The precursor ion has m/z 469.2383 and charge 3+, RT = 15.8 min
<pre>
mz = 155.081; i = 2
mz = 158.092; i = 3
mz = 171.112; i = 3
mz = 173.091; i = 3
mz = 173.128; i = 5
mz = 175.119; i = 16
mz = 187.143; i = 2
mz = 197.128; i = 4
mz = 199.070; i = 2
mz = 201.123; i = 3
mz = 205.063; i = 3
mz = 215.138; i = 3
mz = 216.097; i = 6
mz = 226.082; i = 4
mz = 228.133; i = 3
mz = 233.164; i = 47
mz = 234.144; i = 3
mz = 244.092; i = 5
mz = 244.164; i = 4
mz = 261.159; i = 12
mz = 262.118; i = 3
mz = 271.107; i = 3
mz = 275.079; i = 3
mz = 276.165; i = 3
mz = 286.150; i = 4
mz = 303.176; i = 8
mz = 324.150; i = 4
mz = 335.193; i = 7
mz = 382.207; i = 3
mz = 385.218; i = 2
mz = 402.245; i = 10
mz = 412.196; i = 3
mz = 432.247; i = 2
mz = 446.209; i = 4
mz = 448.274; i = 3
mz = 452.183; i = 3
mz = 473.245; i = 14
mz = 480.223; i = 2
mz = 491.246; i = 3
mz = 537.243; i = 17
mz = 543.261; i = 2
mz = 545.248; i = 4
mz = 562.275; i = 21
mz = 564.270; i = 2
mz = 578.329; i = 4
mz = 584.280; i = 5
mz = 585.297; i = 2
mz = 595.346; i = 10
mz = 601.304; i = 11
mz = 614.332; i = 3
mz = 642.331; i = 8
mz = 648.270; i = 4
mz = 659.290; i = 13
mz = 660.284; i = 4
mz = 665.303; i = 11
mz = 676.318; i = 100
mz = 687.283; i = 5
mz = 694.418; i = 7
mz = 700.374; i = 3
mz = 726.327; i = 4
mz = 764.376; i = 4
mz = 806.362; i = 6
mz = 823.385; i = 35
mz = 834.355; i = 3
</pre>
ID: GIGM[+15.9949]APVVQGGM[+15.9949]TR
Estimated confidence: probable
Next best: none in contention
Elemental formula: C57H100N18O19S2
Mass error: +5.5 ppm
Intensity explained: 24%
Bonds covered: 10 of 13
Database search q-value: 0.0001
Measured neutral mass: 1404.693 Da
Interpreted peaks: 158.092 (y(1)-17), 171.112 (b(2)), 175.119 (y(1)), 228.133 (b(3)), 276.165 (y(2)), 324.150 (y(6)-18^2+), 382.207 (b(5)-64), 446.209 (b(5)), 473.245 (y(5)-64), 480.223 (y(4)), 537.243 (y(5)), 543.261 (b(6)), 578.329 (b(7)-64), 601.304 (y(6)-64), 614.332 (a(7)), 642.331 (b(7)), 648.270 (y(6)-17), 665.303 (y(6)), 700.374 (y(7)-64), 764.376 (y(7))

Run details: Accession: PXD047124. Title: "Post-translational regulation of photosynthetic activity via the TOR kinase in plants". The analysed material came from Nicotiana benthamiana. Cleavage enzyme: trypsin. Fragmentation was carried out by HCD, with Q Exactive as the instrument.